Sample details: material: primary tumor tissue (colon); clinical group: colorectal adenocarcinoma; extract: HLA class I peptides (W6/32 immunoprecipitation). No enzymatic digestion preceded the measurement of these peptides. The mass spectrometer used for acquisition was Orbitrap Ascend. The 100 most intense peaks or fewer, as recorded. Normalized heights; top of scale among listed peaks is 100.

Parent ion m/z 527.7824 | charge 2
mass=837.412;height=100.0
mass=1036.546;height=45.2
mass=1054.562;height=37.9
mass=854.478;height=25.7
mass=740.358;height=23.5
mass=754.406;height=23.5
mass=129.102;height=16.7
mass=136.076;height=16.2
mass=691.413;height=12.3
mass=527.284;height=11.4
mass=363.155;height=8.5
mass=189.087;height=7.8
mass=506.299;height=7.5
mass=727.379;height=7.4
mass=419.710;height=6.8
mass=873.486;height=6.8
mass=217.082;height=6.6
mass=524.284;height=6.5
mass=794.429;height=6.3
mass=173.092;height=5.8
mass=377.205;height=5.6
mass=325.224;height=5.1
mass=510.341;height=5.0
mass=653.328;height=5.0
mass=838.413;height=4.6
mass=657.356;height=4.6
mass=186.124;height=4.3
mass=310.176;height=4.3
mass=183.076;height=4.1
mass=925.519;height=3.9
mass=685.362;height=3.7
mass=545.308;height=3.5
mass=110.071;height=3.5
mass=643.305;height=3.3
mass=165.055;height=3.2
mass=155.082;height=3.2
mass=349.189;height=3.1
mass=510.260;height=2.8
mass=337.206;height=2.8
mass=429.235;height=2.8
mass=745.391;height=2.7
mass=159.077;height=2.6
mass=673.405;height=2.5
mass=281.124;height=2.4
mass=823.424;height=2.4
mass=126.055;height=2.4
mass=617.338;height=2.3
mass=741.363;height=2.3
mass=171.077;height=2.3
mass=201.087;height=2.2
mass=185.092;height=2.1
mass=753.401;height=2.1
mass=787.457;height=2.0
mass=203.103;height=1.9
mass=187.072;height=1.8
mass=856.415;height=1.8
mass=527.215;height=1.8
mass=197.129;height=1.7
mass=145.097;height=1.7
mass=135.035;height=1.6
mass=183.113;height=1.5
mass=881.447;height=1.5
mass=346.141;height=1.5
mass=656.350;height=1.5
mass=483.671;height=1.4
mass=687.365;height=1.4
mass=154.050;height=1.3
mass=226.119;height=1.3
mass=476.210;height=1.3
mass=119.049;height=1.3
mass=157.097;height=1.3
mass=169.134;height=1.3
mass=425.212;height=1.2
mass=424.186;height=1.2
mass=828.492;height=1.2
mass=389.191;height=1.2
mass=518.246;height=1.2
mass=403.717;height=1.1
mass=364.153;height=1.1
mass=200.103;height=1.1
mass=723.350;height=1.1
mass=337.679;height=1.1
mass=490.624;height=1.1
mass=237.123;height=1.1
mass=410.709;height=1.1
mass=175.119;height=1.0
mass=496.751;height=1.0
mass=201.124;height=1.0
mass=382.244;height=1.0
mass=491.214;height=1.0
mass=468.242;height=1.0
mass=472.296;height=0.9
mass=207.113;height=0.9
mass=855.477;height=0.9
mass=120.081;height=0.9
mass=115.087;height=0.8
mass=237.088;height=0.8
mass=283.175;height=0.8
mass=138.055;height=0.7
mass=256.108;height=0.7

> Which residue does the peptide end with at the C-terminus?
Y = tyrosine.

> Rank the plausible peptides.
* EAYGKPVKY (secure)

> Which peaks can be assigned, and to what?
136.076,Y immonium
173.092,a2
183.076,b2-H2O
201.087,b2
310.176,y2
346.141,b3-H2O
364.153,b3
506.299,y4
691.413,y6
727.379,b7-H2O
745.391,b7
854.478,y7
855.477,y7 iso1
873.486,b8
925.519,y8
1054.562,p
Probably co-isolated: SEPSEVRSY, charge 2, m/z 527.25; its peaks: b2 217.082, y4 524.284, y5 653.328, y6 740.358, y7 837.412